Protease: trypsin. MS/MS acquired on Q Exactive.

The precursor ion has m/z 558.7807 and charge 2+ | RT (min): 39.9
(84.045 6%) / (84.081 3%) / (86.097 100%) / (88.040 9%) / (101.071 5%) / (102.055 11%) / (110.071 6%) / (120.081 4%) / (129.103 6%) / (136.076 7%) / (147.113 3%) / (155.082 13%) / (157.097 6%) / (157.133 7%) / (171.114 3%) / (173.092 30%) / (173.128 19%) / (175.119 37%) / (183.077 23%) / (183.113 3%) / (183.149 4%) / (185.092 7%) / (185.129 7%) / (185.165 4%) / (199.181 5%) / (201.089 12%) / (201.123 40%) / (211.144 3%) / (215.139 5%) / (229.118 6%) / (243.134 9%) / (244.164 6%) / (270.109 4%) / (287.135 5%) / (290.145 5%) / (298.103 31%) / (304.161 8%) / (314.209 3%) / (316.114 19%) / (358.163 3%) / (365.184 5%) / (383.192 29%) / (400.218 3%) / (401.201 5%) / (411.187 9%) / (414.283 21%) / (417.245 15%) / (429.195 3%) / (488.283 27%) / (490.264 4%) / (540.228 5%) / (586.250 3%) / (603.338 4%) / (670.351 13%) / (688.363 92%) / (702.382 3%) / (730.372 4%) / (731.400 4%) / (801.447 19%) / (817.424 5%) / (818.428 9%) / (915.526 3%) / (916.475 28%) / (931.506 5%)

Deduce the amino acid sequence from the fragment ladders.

With a charge of 2+, the precursor at m/z 558.7807 amounts to 1115.547 Da as a neutral molecule.

y series, reading in from the C-terminus, initial value water plus a proton (19.018):
y1 175.119: +156.101 = R
y2 304.161: +129.042 = E
y3 417.245: +113.084 = L/I
y4 488.283: +71.038 = A
y6 688.363: +200.080 = a gap, perhaps A + E
y7 801.447: +113.084 = L/I
y8 916.475: +115.028 = D
From the final y ion to the full peptide (MH+): 200.08 = a gap, perhaps A + E

Series: b; read from: N-terminus; start: a proton (1.007):
b2 201.089: +200.082 = a gap, perhaps A + E
b3 316.114: +115.025 = D
b4 429.195: +113.081 = L/I

Partial sequence: {200.082}DL{200.080}ALER. L = Leu or Ile.

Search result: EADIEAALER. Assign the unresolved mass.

200.082 Da is EA, whose residues add up to 200.080.
200.080 Da is EA, whose residues add up to 200.080.
Whole peptide: calculated 1115.546 Da, measured 1115.547.

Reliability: secure, 99%
Ion assignments:
- 175.119: y1 +R
- 304.161: y2 +E
- 417.245: y3 +L
- 488.283: y4 +A
- 688.363: y6 +EA
- 801.447: y7 +I
- 916.475: y8 +D
- 201.089: b2 +EA
- 316.114: b3 +D
- 429.195: b4 +I
- 287.135: y2-NH3
- 400.218: y3-NH3
- 670.351: y6-H2O
- 183.077: b2-H2O
- 298.103: b3-H2O
- 411.187: b4-H2O
- 540.228: b5-H2O
- 102.055: a1
- 173.092: a2
- 401.201: a4
- 157.133: internal-AL-CO
- 185.129: internal-AL
- 215.139: internal-IE-CO
- 229.118: internal-DI
- 243.134: internal-IE
- 358.163: internal-DIE
- 84.045: E-H2O immonium
- 86.097: L/I immonium
- 88.040: D immonium
Probably co-isolated: SLLAQLNQTK [z=2] - y1 147.113, b2 201.123, b3 314.209, y4 490.264, y6 731.400, y8 915.526